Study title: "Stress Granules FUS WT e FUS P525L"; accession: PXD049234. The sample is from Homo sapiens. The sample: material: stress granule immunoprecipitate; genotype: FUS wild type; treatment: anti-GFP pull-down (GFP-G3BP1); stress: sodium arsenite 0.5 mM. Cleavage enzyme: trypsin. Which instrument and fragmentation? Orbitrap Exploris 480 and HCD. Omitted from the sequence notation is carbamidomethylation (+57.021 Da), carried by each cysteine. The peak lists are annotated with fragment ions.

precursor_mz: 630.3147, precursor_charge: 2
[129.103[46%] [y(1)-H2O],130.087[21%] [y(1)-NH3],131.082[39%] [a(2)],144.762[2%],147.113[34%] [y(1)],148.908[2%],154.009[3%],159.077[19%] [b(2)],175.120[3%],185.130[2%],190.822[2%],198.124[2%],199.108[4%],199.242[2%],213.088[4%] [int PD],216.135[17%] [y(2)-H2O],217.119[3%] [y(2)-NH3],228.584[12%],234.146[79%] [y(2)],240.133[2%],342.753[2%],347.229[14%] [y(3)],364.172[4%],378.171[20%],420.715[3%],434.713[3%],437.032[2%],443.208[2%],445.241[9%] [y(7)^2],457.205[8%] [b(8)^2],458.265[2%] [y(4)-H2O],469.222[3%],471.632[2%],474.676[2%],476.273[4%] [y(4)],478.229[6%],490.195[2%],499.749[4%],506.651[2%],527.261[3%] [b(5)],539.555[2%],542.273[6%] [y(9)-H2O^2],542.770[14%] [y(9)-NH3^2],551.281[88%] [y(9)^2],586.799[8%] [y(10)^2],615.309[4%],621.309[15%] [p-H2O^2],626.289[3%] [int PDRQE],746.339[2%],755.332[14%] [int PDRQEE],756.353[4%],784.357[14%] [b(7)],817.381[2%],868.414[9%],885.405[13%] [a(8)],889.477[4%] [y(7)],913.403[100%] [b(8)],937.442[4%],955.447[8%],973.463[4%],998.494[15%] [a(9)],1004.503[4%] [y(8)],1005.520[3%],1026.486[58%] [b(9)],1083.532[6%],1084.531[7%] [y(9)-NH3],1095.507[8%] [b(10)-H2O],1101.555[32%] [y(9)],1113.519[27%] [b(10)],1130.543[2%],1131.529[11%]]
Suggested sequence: SAPDRQEEISK
Estimated confidence: confident, 99%
Also possible: none in contention
Elemental formula: C51H86N16O21
Monoisotopic mass: 1258.6153 Da
Precursor error: -0.4 ppm
Bond coverage: 9 of 10
From protein: Protein argonaute-2 (AGO2, Q9UKV8)
Species: Homo sapiens
Measured neutral mass: 1258.615 Da
Order not shown by the fragments: Q6-E7